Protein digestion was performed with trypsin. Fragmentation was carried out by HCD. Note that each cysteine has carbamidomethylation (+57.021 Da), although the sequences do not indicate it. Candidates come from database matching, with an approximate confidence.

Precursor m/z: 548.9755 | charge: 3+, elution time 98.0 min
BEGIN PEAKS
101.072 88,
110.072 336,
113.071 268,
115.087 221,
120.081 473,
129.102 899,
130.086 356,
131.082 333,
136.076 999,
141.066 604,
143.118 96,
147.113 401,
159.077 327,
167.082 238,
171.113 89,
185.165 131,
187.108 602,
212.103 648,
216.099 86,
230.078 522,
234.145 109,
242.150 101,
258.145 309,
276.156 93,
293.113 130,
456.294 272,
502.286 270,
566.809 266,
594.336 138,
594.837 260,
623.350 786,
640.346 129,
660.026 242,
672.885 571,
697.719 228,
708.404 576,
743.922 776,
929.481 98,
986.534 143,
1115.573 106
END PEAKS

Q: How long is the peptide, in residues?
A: It has 15 residues.

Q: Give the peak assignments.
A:
ion	m/z
y2	187.11
y4	456.29
y8++	502.29
y9++	566.81
y10++	623.35
y11++	672.89
y12++	708.40
y13++	743.92
b2	159.08
y8-NH3	986.53
b2-H2O	141.07
b3-H2O	212.10
a2	131.08
internal AV-CO	143.12
internal AV	171.11
internal AAV	242.15
internal EY	293.11
immonium Y	136.08

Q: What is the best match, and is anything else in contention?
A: GTAAVLEYLRDRIPA, near certain